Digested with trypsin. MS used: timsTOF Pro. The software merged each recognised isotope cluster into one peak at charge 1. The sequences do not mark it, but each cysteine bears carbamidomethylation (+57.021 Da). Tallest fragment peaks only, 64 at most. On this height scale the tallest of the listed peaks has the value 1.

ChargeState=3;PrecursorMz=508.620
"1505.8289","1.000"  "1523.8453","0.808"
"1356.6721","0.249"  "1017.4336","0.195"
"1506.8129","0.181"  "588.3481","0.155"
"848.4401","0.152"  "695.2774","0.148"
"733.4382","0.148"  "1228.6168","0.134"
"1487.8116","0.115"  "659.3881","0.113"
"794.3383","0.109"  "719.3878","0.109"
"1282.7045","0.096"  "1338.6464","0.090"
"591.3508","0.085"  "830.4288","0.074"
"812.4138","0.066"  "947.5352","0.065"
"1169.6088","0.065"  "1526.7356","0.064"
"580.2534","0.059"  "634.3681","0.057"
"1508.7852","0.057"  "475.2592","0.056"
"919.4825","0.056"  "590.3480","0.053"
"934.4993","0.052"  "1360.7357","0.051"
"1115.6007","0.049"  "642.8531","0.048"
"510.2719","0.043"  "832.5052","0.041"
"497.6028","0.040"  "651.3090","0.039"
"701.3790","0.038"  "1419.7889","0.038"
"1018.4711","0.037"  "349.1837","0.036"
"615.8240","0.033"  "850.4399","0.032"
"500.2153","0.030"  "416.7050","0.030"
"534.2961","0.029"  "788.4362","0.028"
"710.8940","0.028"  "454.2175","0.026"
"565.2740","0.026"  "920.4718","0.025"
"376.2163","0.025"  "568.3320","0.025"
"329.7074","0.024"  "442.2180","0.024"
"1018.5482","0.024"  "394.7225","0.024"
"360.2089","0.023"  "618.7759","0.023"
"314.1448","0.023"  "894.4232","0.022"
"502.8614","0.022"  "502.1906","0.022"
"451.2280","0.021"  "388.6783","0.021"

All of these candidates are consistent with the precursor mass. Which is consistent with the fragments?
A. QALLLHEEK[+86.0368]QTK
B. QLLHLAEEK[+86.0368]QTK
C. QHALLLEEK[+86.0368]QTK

Selected: B, QLLHLAEEK[+86.0368]QTK. Matches (b and y ions) = 5 for A, 8 for B and 5 for C.

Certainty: 0.85
Peak annotations: 1523.8453 = precursor, 588.3481 = b_5-17, 848.4401 = y_6, 659.3881 = b_6-17, 719.3878 = y_5, 1282.7045 = y_10, 830.4288 = y_6-18, 1169.6088 = y_9, 475.2592 = b_4-17, 919.4825 = y_7, 590.3480 = y_4, 934.4993 = b_8, 1360.7357 = b_11-17, 701.3790 = y_5-18, 788.4362 = b_7-17, 376.2163 = y_3, 329.7074 = b_6-18^2+, 394.7225 = b_7-17^2+, 451.2280 = y_7-18^2+